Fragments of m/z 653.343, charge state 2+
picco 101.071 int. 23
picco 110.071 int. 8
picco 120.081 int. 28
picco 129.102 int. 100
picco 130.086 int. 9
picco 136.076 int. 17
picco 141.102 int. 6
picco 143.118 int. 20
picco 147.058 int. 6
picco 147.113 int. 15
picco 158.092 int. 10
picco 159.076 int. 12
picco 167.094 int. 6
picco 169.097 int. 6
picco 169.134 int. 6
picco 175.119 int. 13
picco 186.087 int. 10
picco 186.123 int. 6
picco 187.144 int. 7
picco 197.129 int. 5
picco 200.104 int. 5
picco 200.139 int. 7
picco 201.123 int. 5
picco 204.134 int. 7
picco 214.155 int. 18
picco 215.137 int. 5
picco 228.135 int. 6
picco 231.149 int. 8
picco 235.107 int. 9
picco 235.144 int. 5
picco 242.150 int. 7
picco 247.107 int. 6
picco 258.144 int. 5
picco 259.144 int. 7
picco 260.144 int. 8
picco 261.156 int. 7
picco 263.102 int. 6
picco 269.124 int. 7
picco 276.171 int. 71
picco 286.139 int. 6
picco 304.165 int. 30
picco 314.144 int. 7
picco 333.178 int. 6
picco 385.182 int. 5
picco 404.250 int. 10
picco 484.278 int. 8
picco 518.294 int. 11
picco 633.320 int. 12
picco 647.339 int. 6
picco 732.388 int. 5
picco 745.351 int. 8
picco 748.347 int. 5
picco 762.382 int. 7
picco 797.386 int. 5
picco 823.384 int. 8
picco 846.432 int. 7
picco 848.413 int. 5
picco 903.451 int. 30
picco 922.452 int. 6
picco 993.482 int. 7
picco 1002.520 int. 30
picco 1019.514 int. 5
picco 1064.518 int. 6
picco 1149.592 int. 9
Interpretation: (cam)-VFVGNVDNSGLK - 0.85
Theoretical neutral mass: 1304.6725 Da
Intensity explained: 49%
Measured neutral mass: 1304.671 Da
Annotation: imm F at 120.081, a1+ at 129.102, y1-NH3+ at 130.086, y1+ at 147.113, int. SGL at 258.144, a2+ at 276.171, b2+ at 304.165, y4+ at 404.250, y5+ at 518.294, y6+ at 633.320, y7+ at 732.388, y8+ at 846.432, y9+ at 903.451, y10+ at 1002.520, y11+ at 1149.592

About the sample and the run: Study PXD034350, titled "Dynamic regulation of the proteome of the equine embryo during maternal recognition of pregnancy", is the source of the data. The specimen is from Equus caballus. Conditions of this sample: material: embryo (conceptus). Digest: trypsin. Fragmentation: HCD; instrument: Q Exactive HF.